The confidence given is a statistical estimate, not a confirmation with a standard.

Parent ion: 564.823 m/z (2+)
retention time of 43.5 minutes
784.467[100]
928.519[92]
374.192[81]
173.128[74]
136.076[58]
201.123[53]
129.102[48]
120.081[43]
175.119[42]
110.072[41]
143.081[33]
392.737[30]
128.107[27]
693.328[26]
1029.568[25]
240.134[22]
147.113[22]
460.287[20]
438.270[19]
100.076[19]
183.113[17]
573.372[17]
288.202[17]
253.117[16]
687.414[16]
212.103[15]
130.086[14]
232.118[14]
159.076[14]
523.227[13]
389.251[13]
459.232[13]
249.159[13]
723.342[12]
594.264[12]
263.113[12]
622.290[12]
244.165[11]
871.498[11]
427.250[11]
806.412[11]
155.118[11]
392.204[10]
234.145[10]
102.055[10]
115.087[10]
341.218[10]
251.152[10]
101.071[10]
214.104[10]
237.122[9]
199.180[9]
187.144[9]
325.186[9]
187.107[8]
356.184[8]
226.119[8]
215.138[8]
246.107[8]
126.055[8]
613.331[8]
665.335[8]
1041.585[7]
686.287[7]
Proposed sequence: VTGSPNLATLR [0.99]
PTMs: none; Molecular formula: C48H85N15O16; Intensity explained: 46%; Source protein: Staphylococcal nuclease domain-containing protein 1 (Tudor-SN, Q9W0S7); Taxon: Drosophila melanogaster; Observed mass: 1127.631 Da; Residues whose order the peaks leave open: none
Fragment matches: int(TG) at 159.076; a2 at 173.128; y1 at 175.119; b2-18 at 183.113; int(TL-28) at 187.144; b2 at 201.123; int(PN) at 212.103; int(TL) at 215.138; b3-18 at 240.134; int(TGS) at 246.107; y2 at 288.202; int(PNL) at 325.186; y3 at 389.251; y7^2 at 392.737; y8-18^2 at 427.250; y4 at 460.287; y5 at 573.372; y6 at 687.414; y7 at 784.467; y8 at 871.498; y9 at 928.519; y10 at 1029.568

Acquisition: Sampled organism(s): Drosophila melanogaster. Digestion: trypsin. Fragmentation by HCD; spectra measured on Q Exactive.